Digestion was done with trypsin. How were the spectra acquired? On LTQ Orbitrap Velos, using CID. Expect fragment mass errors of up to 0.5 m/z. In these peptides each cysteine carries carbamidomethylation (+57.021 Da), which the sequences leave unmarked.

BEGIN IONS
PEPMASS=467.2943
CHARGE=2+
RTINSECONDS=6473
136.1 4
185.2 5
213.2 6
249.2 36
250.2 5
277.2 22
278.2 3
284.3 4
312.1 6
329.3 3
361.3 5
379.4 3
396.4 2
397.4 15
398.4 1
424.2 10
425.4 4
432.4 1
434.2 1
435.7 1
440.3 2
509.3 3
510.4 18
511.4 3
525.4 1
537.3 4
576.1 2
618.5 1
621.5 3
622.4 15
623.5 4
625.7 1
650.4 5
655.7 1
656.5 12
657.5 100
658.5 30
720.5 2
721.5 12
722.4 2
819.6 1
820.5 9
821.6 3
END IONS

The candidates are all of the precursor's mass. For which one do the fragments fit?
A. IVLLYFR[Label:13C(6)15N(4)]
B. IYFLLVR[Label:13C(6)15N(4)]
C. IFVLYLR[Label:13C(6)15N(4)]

B (IYFLLVR[Label:13C(6)15N(4)]). The b and y ions that match come to 5 for A, 11 for B and 2 for C.

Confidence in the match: firm
Explained peaks: 136.1 [immonium Y]; 185.2 [y1]; 249.2 [a2]; 277.2 [b2]; 284.3 [y2]; 329.3 [y5²⁺]; 379.4 [y3-H2O]; 397.4 [y3]; 398.4 [y3 iso1]; 424.2 [b3]; 425.4 [b3 iso1]; 509.3 [a4]; 510.4 [y4]; 511.4 [y4 iso1]; 537.3 [b4]; 622.4 [a5]; 650.4 [b5]; 657.5 [y5]; 658.5 [y5 iso1]; 721.5 [a6]; 820.5 [y6]; 821.6 [y6 iso1]